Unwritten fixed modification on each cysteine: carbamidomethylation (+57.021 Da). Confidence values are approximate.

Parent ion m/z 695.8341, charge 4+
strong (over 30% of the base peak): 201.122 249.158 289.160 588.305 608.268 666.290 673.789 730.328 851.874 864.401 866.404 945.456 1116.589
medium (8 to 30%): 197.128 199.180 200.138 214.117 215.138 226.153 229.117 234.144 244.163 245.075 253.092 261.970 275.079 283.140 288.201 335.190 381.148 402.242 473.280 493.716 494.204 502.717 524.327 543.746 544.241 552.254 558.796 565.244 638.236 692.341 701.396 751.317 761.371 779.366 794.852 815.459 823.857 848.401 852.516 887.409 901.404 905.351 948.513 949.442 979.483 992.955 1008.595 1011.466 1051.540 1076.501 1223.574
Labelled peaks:
| m/z | ion |
|---|---|
| 288.201 | y2 +LR |
| 524.327 | y4 +HV |
| 1116.589 | y9 |
| 558.796 | y9(2+) |
| 502.717 | b8(2+) |
| 552.254 | b9(2+) +V |
| 493.716 | b8-H2O(2+) |
| 494.204 | b8-NH3(2+) |
| 543.746 | b9-NH3(2+) |
| 823.857 | b14-H2O(2+) |
Best candidate: QLHDHNMQVVNCSTPANYFHVLR
Probability correct: 0.90
Theoretical neutral mass: 2779.3071 Da | Error: +0.1 ppm | Bonds covered: 5 of 22 | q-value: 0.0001 | Measured neutral mass: 2779.307 Da | Order not shown by the fragments: Q1-Q8, V10-T14, P15-F19, H20-V21, L22-R23
Likely interfering peptide: DHQPCIIFMDEIDAIGGR, charge 3, m/z 696.33; its peaks: b2 253.092, y3 289.160, b3 381.148, y4 402.242, y5 473.280, y6 588.305, b5 638.236, b6 751.317, b7 864.401, y9 945.456, b8 1011.466, y10 1076.501

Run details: Species of origin: Trichoplax sp. H2. Conditions of this sample: material: whole animals. Proteins were cut into peptides with trypsin. Data were collected with HCD fragmentation on Q Exactive.